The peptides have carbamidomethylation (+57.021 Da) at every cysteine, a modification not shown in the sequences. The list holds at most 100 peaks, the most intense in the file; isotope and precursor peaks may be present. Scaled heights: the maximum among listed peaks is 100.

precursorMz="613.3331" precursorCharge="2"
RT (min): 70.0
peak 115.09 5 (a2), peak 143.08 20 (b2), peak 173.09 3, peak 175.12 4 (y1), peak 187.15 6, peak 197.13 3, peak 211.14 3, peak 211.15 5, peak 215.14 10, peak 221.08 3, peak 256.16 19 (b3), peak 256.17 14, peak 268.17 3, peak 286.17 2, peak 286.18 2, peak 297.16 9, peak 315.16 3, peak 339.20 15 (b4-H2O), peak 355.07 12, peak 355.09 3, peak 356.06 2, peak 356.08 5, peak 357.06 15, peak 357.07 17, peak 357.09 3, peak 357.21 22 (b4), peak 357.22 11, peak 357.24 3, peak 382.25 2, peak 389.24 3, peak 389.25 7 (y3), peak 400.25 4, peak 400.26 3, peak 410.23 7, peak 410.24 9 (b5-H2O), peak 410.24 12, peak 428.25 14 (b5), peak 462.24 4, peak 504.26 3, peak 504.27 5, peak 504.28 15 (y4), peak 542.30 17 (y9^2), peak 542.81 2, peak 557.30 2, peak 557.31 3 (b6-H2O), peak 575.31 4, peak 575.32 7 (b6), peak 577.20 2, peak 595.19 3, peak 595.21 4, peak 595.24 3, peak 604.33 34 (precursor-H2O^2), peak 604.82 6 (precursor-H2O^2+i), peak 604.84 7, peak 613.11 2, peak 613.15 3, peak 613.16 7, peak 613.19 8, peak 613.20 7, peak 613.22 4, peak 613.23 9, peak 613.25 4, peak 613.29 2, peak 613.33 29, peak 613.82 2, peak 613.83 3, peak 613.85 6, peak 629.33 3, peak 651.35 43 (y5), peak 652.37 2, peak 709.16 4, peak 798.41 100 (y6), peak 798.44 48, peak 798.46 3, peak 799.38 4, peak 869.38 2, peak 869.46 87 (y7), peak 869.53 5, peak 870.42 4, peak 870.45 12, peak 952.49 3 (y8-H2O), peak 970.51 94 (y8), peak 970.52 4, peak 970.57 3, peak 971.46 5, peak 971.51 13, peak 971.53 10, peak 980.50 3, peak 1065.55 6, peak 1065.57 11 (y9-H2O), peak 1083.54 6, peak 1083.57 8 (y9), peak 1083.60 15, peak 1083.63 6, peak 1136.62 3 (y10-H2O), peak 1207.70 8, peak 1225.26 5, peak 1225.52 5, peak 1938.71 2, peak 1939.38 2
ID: AALTAFFDTLR
Assignment confidence: near certain
Mods: none
Elemental formula: C57H88N14O16
Calculated monoisotopic mass: 1224.6503 Da
Explained intensity: 53%
Backbone bonds with an ion: 8 of 10
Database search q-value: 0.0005
Measured neutral mass: 1224.652 Da

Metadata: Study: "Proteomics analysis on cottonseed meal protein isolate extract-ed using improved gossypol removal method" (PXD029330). The biological material was derived from Gossypium hirsutum. Sample conditions: material: cottonseed meal protein isolate; treatment: gossypol removal (phosphoric acid in ethanol). Digestion was done with trypsin. These spectra were measured on TripleTOF 6600.